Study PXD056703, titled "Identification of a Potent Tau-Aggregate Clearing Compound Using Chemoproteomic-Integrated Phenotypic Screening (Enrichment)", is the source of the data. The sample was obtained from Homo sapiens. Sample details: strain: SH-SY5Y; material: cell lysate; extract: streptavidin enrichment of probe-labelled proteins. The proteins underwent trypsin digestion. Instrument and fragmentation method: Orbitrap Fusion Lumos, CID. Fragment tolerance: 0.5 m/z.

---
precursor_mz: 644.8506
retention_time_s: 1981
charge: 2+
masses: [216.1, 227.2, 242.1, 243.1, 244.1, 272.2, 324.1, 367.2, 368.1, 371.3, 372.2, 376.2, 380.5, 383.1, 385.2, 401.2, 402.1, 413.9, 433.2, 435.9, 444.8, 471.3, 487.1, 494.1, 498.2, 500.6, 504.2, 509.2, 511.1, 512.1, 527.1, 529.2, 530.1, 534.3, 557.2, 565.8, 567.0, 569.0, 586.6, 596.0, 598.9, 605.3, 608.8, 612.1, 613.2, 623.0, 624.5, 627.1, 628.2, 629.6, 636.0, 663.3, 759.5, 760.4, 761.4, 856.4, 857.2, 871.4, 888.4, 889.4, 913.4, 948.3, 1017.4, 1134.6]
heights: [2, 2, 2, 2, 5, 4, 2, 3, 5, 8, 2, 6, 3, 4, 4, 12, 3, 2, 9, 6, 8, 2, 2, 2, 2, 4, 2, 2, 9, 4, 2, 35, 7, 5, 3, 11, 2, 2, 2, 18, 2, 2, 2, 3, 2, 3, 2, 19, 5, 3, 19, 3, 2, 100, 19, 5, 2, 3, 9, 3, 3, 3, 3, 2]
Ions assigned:
ion	m/z
y1	376.2
y2	433.2
y3	534.3
y4	663.3
y5	760.4
y6	888.4
y6^2	444.8
y7	1017.4
y7^2	509.2
y8^2	565.8
b3	272.2
b4	401.2
b5	529.2
b8	856.4
b9	913.4
y6-NH3	871.4
b4-H2O	383.1
b5-H2O	511.1
a3	244.1
prec-H2O^2	636.0
b4+i	402.1
b5+i	530.1
y5+i	761.4
b8+i	857.2
y6+i	889.4
Interpretation: SALEQPETGK(tmt)
Conf.: firm, 99%
Elemental formula: C52[13C]4H94N13[15N]O20
Theoretical neutral mass: 1287.6873 Da
Explained intensity: 67%
Bond coverage: 8 of 9
Protein match: Zinc finger CCCH domain-containing protein 4 (ZC3H4, Q9UPT8)
Protein positions: 1194-1203
Species: Homo sapiens
Order not fixed by the main ion series: S1-A2